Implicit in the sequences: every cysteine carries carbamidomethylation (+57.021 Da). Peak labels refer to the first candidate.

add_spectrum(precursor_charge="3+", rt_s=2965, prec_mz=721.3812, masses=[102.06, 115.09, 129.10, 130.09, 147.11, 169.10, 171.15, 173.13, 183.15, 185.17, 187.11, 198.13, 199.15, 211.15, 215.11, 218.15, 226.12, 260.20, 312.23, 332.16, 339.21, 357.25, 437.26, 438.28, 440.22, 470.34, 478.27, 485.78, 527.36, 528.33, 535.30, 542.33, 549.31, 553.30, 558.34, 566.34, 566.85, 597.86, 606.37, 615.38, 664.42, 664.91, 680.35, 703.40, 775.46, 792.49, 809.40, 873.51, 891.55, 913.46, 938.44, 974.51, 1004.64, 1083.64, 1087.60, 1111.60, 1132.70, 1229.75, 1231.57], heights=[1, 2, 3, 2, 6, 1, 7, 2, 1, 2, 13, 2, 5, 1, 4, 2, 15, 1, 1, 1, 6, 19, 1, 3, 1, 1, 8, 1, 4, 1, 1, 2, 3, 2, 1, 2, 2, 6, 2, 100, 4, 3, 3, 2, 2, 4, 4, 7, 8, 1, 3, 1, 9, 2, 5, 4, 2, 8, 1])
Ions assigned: 147.11 (y1) | 218.15 (y2) | 478.27 (y4) | 549.31 (y5) | 680.35 (y6) | 809.40 (y7) | 938.44 (y8) | 199.15 (b2) | 312.23 (b3) | 1111.60 (b11) | 129.10 (y1-18) | 130.09 (y1-17) | 332.16 (y6-17^2) | 171.15 (a2) | 102.06 (immonium E)
Top hit: VVILAHGYSGNLEEMAPYAK
Certainty: firm
Mods: none; Chemical formula: C98H152N24O29S; Calculated mass: 2161.0878 Da; Intensity explained: 17%; Measured neutral mass: 2161.122 Da; Order not shown by the fragments: L4-N11, P17-Y18

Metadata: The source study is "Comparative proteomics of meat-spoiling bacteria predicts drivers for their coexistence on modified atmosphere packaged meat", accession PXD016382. The sample: material: bacterial cells; medium: meat simulation medium; time: exponential growth phase. Proteins were digested with trypsin. Instrument: Q Exactive HF-X; fragmentation: HCD.